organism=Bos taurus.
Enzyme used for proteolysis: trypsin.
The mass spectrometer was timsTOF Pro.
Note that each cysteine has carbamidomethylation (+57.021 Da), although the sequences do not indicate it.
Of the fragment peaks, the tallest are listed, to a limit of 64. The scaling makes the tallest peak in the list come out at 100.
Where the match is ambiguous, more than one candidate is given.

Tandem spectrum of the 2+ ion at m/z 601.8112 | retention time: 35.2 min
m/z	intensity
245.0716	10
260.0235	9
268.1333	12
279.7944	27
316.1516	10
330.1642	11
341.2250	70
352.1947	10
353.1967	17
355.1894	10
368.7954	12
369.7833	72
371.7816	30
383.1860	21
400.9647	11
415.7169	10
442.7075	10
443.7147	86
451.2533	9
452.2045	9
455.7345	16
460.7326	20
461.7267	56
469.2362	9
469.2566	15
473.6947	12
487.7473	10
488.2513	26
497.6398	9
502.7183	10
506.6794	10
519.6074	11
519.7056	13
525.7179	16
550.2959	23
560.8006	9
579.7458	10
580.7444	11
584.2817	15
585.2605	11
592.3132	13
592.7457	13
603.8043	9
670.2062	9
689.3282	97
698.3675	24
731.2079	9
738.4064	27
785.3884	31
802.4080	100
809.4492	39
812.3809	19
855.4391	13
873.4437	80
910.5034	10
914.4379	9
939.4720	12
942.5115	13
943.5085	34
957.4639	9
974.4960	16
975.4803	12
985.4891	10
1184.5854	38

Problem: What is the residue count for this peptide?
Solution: 11 amino acid residues.

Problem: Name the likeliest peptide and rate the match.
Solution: DLTALSNM(+15.99)PPK
Chance of being right: 90%

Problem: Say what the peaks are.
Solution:
330.1642 b3+
383.1860 b4-H2O+
487.7473 y9++
488.2513 y4+
585.2605 y5-NH3+
689.3282 y6+
738.4064 y7-CH4SO+
785.3884 y7-NH3+
802.4080 y7+
809.4492 y8-CH4SO+
855.4391 y8-H2O+
873.4437 y8+
957.4639 y9-NH3+
974.4960 y9+

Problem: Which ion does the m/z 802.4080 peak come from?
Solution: m/z 802.4080 is due to y7+, that is, the last 7 residues (LSNMPPK), charge 1+.

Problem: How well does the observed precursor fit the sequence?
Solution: Since the calculated m/z is 601.8079, the error works out to +5.5 ppm.